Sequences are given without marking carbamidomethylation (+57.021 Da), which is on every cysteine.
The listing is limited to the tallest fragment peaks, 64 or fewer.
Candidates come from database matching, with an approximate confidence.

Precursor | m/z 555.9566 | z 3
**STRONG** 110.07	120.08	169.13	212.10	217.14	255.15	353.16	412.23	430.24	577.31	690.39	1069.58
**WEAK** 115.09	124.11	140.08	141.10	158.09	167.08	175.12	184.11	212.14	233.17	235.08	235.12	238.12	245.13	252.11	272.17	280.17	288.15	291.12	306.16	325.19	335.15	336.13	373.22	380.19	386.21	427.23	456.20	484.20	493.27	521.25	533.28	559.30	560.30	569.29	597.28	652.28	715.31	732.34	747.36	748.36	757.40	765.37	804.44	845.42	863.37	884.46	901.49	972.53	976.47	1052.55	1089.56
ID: LMTNHPAPNLFGTPR (confidence 99%)
PTMs: none | Source protein: DNA polymerase epsilon subunit 2 (POLE2, P56282) | Neutral mass: 1664.848 Da
Marked peaks: 175.12 (y1); 272.17 (y2); 373.22 (y3); 430.24 (y4); 577.31 (y5); 690.39 (y6); 804.44 (y7); 901.49 (y8); 972.53 (y9); 1069.58 (y10); 245.13 (b2); 597.28 (b5); 765.37 (b7); 976.47 (b9); 1089.56 (b10); 158.09 (y1-NH3); 255.15 (y2-NH3); 412.23 (y4-H2O); 559.30 (y5-H2O); 884.46 (y8-NH3); 1052.55 (y10-NH3); 747.36 (b7-H2O); 217.14 (a2); 569.29 (a5); 184.11 (int(PN-CO)); 212.10 (int(PN)); 235.12 (int(HP)); 252.11 (int(NH)); 306.16 (int(HPA)); 325.19 (int(PNL)); 335.15 (int(TNH-H2O)); 353.16 (int(TNH)); 380.19 (int(PAPN)); 484.20 (int(MTNH)); 110.07 (imm. H); 120.08 (imm. F)

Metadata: The sample under study is from Homo sapiens. Fragmentation was done with HCD.